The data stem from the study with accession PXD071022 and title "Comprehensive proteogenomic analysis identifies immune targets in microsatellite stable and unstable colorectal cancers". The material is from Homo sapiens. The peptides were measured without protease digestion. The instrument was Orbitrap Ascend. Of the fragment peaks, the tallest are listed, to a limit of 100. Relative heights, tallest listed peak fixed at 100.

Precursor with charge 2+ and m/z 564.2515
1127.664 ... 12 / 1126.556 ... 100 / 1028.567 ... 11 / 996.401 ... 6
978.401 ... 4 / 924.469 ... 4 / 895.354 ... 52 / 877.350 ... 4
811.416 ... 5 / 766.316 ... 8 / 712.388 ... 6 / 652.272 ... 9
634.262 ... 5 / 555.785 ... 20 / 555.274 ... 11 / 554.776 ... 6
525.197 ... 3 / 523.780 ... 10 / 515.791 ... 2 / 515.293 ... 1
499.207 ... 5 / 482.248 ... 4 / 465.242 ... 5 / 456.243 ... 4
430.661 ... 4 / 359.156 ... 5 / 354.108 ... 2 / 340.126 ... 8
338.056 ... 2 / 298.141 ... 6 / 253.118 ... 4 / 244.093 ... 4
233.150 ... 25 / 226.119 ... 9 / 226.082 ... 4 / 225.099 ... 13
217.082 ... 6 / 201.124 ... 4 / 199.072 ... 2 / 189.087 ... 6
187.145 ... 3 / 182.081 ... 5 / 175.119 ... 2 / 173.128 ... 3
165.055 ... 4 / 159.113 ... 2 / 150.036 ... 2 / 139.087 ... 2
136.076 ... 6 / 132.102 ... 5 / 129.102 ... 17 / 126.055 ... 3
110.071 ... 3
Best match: SHDPSQNETL
Confidence: secure, 99%
Runners-up: none found
Modified residues: none | Calculated mass: 1126.4891 Da | Mass error: -0.6 ppm | Matched intensity: 31% | Cleavages seen: 6 of 9 | From protein: Transcription elongation factor A N-terminal and central domain-containing protein (TCEANC, Q8N8B7) | Protein positions: 106-115 | Protein's organism: Homo sapiens | Observed mass: 1126.488 Da | Stretches of unproven order: S1-H2, P4-Q6
Peaks accounted for:
m/z 895.354: b8
m/z 233.150: y2
m/z 225.099: b2
m/z 652.272: b6
m/z 340.126: b3
m/z 766.316: b7
m/z 996.401: b9
m/z 634.262: b6-H2O
m/z 132.102: y1
m/z 978.401: b9-H2O
m/z 877.350: b8-H2O
m/z 110.071: Imm-H